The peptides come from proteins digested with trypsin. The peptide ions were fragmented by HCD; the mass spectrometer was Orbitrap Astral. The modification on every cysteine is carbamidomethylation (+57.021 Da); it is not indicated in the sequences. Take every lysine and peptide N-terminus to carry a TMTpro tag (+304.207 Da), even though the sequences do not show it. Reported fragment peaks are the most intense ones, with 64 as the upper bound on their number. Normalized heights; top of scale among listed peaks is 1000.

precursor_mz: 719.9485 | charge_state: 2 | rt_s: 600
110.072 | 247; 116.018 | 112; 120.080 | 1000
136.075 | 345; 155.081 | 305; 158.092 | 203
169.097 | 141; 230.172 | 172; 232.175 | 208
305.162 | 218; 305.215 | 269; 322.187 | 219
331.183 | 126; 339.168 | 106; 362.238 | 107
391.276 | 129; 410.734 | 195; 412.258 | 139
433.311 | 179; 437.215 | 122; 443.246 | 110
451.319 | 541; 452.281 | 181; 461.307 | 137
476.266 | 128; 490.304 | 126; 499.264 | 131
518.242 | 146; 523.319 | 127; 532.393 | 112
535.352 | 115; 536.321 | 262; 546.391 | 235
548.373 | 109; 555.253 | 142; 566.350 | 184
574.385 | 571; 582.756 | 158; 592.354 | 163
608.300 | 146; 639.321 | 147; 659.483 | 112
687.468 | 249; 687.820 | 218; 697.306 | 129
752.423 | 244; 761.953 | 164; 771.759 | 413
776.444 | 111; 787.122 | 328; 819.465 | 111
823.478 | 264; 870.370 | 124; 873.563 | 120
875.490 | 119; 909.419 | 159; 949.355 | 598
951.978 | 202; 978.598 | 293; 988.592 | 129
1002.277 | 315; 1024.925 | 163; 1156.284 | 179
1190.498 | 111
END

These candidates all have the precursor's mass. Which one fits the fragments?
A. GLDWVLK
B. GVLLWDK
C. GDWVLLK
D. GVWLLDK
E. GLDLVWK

The answer is GVLLWDK, option B. Looking at matched b and y ions, we get 4 for A, 10 for B, 4 for C, 7 for D and 3 for E.

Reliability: secure, 98%
Annotation: 305.215 -> cleaved tag; 362.238 -> b1; 433.311 -> a2; 451.319 -> y1; 461.307 -> b2; 546.391 -> a3; 566.350 -> y2; 574.385 -> b3; 659.483 -> a4; 687.468 -> b4; 752.423 -> y3; 873.563 -> b5; 978.598 -> y5; 988.592 -> b6